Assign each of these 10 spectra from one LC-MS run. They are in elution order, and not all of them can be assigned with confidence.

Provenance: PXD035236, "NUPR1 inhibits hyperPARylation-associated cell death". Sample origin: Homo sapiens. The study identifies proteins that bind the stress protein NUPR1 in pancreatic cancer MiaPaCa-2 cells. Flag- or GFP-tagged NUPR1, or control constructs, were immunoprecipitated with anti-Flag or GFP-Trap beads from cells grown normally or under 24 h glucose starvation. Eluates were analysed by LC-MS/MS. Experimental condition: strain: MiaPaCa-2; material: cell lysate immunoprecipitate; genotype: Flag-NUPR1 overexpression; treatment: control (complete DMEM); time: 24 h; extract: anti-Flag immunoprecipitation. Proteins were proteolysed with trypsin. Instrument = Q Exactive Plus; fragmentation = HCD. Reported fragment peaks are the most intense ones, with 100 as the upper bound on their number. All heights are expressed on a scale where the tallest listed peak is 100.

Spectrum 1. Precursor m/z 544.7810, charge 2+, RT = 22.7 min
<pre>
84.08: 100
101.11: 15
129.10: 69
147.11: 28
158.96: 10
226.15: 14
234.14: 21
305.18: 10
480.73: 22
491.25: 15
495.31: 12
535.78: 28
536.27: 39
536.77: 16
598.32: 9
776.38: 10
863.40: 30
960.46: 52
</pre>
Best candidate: KPSGLN[Deamidated]GEASK, high, 98%
Fragment ions: 84.08 is imm K-NH3, 101.11 is a1, 129.10 is y1-H2O, 147.11 is y1, 226.15 is b2, 234.14 is y2, 305.18 is y3, 480.73 is y10++, 491.25 is y5, 535.78 is prec-H2O++, 536.27 is prec-NH3++, 598.32 is b6, 776.38 is y8, 863.40 is y9, 960.46 is y10

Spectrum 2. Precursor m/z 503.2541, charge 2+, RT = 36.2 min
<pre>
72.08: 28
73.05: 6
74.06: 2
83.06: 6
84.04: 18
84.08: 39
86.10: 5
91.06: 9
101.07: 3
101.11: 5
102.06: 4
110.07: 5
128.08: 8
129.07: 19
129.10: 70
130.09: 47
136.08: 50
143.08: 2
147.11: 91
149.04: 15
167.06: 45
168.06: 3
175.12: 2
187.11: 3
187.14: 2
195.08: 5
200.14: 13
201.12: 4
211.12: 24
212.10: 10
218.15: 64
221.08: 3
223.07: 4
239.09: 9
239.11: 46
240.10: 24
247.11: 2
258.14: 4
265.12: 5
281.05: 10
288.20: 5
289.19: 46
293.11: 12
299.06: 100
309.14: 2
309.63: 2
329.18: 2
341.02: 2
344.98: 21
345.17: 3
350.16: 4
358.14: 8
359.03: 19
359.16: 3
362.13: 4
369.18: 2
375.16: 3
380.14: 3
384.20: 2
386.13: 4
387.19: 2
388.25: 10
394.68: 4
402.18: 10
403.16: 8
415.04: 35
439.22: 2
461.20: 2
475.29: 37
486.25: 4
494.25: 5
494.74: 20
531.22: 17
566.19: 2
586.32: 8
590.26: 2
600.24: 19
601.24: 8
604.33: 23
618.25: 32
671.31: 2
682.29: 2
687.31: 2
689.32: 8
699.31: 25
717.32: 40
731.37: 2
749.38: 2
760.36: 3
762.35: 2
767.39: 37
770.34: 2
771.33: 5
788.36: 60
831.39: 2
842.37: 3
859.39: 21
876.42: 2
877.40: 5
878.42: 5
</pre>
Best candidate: not identified

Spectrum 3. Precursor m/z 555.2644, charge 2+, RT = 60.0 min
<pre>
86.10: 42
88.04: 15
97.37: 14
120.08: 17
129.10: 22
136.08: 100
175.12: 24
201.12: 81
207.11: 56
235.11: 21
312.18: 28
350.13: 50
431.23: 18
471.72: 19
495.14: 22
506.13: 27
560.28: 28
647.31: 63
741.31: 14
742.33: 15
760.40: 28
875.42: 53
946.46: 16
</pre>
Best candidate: unknown

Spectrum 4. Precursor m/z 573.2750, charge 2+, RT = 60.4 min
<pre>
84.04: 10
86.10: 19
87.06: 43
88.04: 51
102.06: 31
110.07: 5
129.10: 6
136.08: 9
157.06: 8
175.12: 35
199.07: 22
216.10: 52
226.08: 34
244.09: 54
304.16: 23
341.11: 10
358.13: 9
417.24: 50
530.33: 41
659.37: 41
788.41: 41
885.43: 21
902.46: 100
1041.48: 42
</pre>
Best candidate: NENEEILER, high, 99%
Fragment ions: 84.04 is imm E-H2O, 86.10 is imm L/I, 87.06 is a1, 102.06 is imm E, 175.12 is y1, 216.10 is a2, 226.08 is b2-H2O, 244.09 is b2, 304.16 is y2, 341.11 is b3-NH3, 358.13 is b3, 417.24 is y3, 530.33 is y4, 659.37 is y5, 788.41 is y6, 885.43 is y7-NH3, 902.46 is y7

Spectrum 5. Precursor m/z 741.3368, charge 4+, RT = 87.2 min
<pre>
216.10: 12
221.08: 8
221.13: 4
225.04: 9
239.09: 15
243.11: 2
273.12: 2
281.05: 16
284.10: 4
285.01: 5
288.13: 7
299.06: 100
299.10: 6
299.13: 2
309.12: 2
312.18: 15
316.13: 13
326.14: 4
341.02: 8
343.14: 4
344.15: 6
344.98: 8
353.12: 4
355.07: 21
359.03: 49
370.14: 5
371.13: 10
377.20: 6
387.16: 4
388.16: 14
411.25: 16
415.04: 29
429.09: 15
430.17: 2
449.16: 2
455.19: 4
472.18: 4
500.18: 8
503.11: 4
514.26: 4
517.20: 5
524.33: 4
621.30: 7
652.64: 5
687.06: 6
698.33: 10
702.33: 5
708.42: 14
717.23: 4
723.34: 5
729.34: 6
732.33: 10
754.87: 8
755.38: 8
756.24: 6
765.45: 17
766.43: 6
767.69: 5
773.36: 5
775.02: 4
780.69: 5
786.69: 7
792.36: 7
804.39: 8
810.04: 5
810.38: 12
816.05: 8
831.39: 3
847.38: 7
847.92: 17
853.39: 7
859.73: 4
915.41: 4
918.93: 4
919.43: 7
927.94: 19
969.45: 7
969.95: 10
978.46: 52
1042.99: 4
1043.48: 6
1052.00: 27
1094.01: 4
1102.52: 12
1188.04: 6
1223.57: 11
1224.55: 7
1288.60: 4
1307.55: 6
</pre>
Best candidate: SNWEAGNTFTC[Carbamidomethyl]SVLHEGLHNH[Carbamidomethyl]HTEK, very low, 20%; else SNWEAGNTFTC[Carbamidomethyl]SVLHEGLH[Carbamidomethyl]NHHTEK, very low, 20%; else SNWEAGNTFTC[Carbamidomethyl]SVLH[Carbamidomethyl]EGLHNHHTEK, very low, 15%; else SNWEAGNTFTC[Carbamidomethyl]SVLHE[Carbamidomethyl]GLHNHHTEK, very low, 15%
Localization is not certain.
Fragment ions, taking the likeliest candidate: 243.11 is int AGN, 273.12 is int GNT, 344.15 is int AGNT, 371.13 is b3-NH3, 377.20 is y3, 387.16 is int WEA, 388.16 is b3, 430.17 is int NWE, 500.18 is b4-NH3, 514.26 is y4, 517.20 is b4, 621.30 is y10-NH3++, 652.64 is y16+++, 698.33 is y11++, 754.87 is y12++, 773.36 is y19+++, 792.36 is y20+++, 804.39 is y13++, 816.05 is y21+++, 847.92 is y14++, 918.93 is y15-H2O++, 919.43 is y15-NH3++, 927.94 is y15++, 969.45 is y16-H2O++, 969.95 is y16-NH3++, 978.46 is y16++, 1042.99 is y17-H2O++, 1043.48 is y17-NH3++, 1052.00 is y17++, 1094.01 is y18-NH3++, 1102.52 is y18++, 1188.04 is y20++, 1223.57 is y21++

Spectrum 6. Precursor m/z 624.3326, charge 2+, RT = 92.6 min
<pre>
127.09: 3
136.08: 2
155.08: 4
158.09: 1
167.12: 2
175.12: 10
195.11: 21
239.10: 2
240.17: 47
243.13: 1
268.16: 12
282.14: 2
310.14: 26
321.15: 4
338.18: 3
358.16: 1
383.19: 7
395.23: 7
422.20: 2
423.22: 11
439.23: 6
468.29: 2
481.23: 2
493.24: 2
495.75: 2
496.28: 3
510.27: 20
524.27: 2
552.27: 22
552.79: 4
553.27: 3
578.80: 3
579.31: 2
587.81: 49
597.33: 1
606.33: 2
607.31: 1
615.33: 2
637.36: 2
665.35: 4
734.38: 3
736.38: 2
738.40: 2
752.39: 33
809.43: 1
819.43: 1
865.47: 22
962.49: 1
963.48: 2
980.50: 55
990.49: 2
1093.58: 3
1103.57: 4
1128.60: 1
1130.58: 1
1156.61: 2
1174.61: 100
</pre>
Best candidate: T[Dehydrated]ALNRRDTYR, fairly high, 85%
Fragment ions: 127.09 is a2, 136.08 is imm Y, 155.08 is b2, 158.09 is y1-NH3, 175.12 is y1, 240.17 is a3, 268.16 is b3, 321.15 is y2-NH3, 338.18 is y2, 422.20 is y3-NH3, 439.23 is y3, 615.33 is prec-H2O++, 962.49 is y7-H2O, 963.48 is y7-NH3, 980.50 is y7, 1093.58 is y8

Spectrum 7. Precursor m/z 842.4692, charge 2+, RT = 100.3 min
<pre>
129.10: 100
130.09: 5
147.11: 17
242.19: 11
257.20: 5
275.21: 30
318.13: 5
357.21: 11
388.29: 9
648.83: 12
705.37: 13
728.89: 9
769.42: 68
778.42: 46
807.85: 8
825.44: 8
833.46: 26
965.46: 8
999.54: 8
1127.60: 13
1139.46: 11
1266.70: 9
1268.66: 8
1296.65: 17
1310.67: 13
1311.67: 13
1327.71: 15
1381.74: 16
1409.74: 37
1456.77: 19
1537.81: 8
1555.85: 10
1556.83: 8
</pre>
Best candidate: KVESLQEEIAFLKK, carrying a sodium ion in place of a proton (+21.982 Da) at an undetermined site, fairly high, 90%
Fragment ions: 129.10 is y1-H2O, 130.09 is y1-NH3, 147.11 is y1, 242.19 is int LK, 257.20 is y2-H2O, 275.21 is y2, 357.21 is b3, 388.29 is y3, 648.83 is b11++, 705.37 is b12++, 728.89 is y12++, 769.42 is b13++, 778.42 is y13++, 833.46 is prec-H2O++, 965.46 is b8, 999.54 is y8, 1127.60 is y9, 1296.65 is b11, 1310.67 is y11-NH3, 1311.67 is y11-NH3 isotope, 1327.71 is y11, 1381.74 is a12, 1409.74 is b12, 1456.77 is y12, 1537.81 is b13, 1555.85 is y13

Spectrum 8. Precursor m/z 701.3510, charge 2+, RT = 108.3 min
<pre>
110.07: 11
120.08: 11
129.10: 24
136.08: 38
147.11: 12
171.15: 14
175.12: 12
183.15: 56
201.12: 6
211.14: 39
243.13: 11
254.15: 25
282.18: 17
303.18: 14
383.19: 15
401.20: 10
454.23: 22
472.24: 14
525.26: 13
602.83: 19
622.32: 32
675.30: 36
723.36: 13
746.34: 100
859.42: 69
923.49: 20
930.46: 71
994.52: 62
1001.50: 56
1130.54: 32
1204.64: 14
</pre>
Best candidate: ASLEAAIAD[Carbamidomethyl]AEQR, low, 40%; else ASLEAAIADAE[Carbamidomethyl]QR, very low, 30%
Localization is not certain.
Fragment ions, taking the likeliest candidate: 175.12 is y1, 201.12 is int SL, 243.13 is int LE, 254.15 is b3-H2O, 303.18 is y2, 383.19 is b4-H2O, 401.20 is b4, 454.23 is b5-H2O, 472.24 is b5, 525.26 is b6-H2O, 622.32 is y11++, 675.30 is y5, 746.34 is y6, 859.42 is y7, 930.46 is y8, 1001.50 is y9, 1130.54 is y10

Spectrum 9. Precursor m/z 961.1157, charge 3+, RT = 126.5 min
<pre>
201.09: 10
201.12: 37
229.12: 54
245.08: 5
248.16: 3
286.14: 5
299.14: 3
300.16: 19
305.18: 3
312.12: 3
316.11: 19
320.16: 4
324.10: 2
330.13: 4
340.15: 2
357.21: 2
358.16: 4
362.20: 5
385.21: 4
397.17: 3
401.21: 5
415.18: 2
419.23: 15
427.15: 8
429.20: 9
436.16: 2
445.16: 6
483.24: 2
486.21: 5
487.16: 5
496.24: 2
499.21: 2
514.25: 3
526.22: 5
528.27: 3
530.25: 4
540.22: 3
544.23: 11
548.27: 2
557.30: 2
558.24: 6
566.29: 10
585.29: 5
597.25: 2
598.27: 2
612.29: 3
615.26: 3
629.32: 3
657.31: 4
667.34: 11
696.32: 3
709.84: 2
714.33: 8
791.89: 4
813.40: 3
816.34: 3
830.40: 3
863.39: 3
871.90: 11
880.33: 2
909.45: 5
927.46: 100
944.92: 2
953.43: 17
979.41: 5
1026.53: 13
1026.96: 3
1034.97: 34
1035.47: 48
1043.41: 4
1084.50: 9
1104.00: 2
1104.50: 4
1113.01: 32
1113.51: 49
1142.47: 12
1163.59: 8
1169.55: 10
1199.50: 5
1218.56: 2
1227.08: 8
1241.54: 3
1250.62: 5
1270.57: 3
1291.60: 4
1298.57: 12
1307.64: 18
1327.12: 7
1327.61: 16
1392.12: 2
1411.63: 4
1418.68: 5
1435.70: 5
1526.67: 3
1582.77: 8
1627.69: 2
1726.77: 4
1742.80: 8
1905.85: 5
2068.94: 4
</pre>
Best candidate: VEAEDVGVYYC[Carbamidomethyl]ANLQELPYTFGGGTK at M+1, fairly high, 90%
Fragment ions: 201.12 is a2, 229.12 is b2, 248.16 is y2, 300.16 is b3, 305.18 is y3, 312.12 is int EAE-H2O, 316.11 is int AED, 320.16 is int GVY, 330.13 is int EAE, 362.20 is y4, 401.21 is a4, 415.18 is int AEDV, 419.23 is y5, 429.20 is b4, 445.16 is int EAED, 487.16 is int YYC[Carbamidomethyl], 526.22 is b5-H2O, 544.23 is b5, 566.29 is y6, 667.34 is y7, 830.40 is y8, 909.45 is y9-H2O, 927.46 is y9

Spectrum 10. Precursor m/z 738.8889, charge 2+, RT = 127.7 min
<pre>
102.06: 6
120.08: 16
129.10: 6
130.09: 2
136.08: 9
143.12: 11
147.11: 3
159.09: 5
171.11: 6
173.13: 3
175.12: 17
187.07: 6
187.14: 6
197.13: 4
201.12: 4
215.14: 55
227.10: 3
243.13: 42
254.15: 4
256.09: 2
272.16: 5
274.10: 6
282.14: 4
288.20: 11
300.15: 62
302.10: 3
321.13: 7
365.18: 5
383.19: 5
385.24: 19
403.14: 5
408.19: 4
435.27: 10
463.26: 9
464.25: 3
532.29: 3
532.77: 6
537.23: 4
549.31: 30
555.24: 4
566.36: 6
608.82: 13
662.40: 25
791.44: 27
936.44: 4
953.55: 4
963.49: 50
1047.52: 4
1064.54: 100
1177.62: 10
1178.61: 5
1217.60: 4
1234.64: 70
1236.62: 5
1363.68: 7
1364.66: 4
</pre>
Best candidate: LEGLTD[Carbamidomethyl]EINFLR, medium, 75%
Fragment ions: 102.06 is imm E, 120.08 is imm F, 143.12 is int GL-CO, 171.11 is int GL, 175.12 is y1, 187.07 is int EG, 215.14 is a2, 243.13 is b2, 256.09 is int TD[Carbamidomethyl]-H2O, 272.16 is a3, 274.10 is int TD[Carbamidomethyl], 282.14 is b3-H2O, 288.20 is y2, 300.15 is b3, 302.10 is int D[Carbamidomethyl]E, 403.14 is int TD[Carbamidomethyl]E, 435.27 is y3, 532.29 is y4-NH3, 532.77 is y8++, 549.31 is y4, 608.82 is y10-H2O++, 662.40 is y5, 791.44 is y6, 963.49 is y7, 1047.52 is y8-NH3, 1064.54 is y8, 1177.62 is y9, 1234.64 is y10, 1363.68 is y11